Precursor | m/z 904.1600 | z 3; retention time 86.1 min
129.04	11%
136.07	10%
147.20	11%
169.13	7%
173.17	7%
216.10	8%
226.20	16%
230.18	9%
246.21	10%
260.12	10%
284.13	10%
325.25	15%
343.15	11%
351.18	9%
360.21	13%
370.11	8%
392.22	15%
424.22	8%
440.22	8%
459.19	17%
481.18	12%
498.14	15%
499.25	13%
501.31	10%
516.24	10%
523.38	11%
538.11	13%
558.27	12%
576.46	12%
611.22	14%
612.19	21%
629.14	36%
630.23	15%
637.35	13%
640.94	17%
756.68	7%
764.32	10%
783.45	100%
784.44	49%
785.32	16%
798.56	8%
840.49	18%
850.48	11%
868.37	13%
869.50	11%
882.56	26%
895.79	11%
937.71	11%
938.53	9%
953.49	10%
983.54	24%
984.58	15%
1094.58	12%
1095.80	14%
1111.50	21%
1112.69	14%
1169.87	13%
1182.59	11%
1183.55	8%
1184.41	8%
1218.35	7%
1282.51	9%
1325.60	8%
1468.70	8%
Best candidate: QTASQIPAASLTESTLQTVPQVVNVK
Confidence: 0.99
Lower-ranked matches: -
Mods: none
Theoretical neutral mass: 2709.4549 Da
Matched intensity: 61%
Bonds covered: 13 of 25
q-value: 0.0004
Neutral mass: 2709.458 Da
Order not fixed by the main ion series: Q1-Q5, P7-A9, S10-S14, T15-L16, P20-Q21
Interpreted peaks:
y7: 783.45
y7 isotope: 784.44
b6: 629.14
y8: 882.56
y9: 983.54
y10: 1111.50
b6-NH3: 612.19
b13-H2O++: 640.94
y4: 459.19
b5-H2O: 498.14
y7++: 392.22
b6 isotope: 630.23
y9 isotope: 984.58
y10 isotope: 1112.69
b6-H2O: 611.22
b9: 868.37
y3: 360.21
y10-NH3: 1094.58
y5: 558.27
y3-NH3: 343.15
y1-H2O: 129.04
b9-H2O: 850.48
y1: 147.20
y2: 246.21
b3-NH3: 284.13
b5: 516.24
b25++ or y25-H2O++: 1282.51
b2 or y4++: 230.18
b15-H2O: 1468.70
b4-H2O: 370.11
y12: 1325.60

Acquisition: Origin (species): Xenopus laevis. The sample: material: egg extract; extract: biotinylated H3.3 N-terminal tail peptide pull-down, streptavidin beads. The protease here was trypsin. The peptide ions were fragmented by HCD; the mass spectrometer was Orbitrap Fusion. Fragment m/z values are accurate only to about 0.5.